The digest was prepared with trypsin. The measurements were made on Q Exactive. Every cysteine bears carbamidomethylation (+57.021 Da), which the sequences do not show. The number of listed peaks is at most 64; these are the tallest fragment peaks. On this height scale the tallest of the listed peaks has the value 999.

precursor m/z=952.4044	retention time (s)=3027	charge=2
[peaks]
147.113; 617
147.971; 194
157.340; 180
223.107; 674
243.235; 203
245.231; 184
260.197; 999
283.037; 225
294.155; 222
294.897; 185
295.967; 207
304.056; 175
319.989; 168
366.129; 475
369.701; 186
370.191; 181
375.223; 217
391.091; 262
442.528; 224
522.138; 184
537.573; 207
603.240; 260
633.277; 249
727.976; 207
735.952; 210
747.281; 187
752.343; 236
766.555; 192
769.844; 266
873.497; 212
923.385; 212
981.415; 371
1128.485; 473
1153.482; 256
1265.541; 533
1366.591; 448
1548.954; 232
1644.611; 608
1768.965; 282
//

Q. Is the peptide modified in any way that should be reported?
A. No, none.

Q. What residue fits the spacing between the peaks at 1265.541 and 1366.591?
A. They sit 101.050 apart, and that matches threonine (T) (residue mass 101.048).

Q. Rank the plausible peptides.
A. SYDATTHFETTCDDIK (prob. 99%)

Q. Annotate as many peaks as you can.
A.
y1+ 147.113
a2+ 223.107
y2+ 260.197
b3+ 366.129
y3+ 375.223
int. CDD 391.091
y10++ 633.277
y13++ 769.844
b8+ 923.385
y8+ 981.415
y9+ 1128.485
b10+ 1153.482
y10+ 1265.541
y11+ 1366.591
b14+ 1644.611

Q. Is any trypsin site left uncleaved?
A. There are none.

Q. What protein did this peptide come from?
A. Rab GDP dissociation inhibitor (GDI2, A0A671WL85), residues 400 to 415.